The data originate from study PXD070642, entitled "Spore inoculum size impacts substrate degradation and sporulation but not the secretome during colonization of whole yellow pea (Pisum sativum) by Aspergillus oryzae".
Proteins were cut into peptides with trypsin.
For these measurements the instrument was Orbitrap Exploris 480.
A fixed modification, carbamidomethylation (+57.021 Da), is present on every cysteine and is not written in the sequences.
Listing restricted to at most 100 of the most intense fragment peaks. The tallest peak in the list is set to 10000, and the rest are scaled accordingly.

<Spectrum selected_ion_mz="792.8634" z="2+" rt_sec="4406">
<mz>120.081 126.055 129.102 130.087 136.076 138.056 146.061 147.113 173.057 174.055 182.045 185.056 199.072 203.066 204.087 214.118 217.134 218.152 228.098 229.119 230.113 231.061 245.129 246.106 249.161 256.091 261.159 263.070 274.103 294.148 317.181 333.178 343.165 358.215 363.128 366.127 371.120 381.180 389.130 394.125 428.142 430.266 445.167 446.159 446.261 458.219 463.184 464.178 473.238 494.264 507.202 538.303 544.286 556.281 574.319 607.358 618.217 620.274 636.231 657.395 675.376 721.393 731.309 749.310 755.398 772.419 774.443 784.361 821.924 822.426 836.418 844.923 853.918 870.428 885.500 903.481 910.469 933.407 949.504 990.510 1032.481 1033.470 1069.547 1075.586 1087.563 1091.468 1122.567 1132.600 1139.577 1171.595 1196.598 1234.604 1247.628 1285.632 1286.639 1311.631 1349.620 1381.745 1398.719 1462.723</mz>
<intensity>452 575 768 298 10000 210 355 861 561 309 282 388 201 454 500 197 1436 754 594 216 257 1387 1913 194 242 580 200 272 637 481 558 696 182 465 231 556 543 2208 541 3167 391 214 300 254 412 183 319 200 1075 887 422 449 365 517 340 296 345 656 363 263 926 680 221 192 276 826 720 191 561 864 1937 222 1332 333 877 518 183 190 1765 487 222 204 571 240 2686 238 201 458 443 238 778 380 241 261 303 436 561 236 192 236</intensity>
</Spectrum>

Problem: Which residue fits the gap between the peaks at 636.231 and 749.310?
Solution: The residue matching the gap of 113.079 is leucine or isoleucine (L/I), residue mass 113.084.

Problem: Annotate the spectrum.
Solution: 147.113: y1 | 294.148: y2 | 381.180: y3 | 494.264: y4 | 721.393: y6 | 836.418: y7 | 949.504: y8 | 1139.577: y9 | 1196.598: y10 | 1311.631: y11 | 173.057: b2 | 274.103: b3 | 389.130: b4 | 636.231: b6 | 749.310: b7 | 1091.468: b10 | 129.102: y1-H2O | 130.087: y1-NH3 | 317.181: y3-CH4SO | 430.266: y4-CH4SO | 657.395: y6-CH4SO | 772.419: y7-CH4SO | 885.500: y8-CH4SO | 1075.586: y9-CH4SO | 1132.600: y10-CH4SO | 1247.628: y11-CH4SO | 256.091: b3-H2O | 371.120: b4-H2O | 428.142: b5-H2O | 618.217: b6-H2O | 246.106: a3 | 343.165: internal LDN | 363.128: internal DGW[+3.9949] | 464.178: internal TDGW[+3.9949]

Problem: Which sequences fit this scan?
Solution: DGTDGW[+3.9949]LDNLLSM[+15.9949]K (90%)

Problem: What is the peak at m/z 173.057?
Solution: Assignment for m/z 173.057: b2, i.e. the first 2 residues (DG), charge 1+.

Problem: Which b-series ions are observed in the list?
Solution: b2, b3, b4, b6, b7 and b10.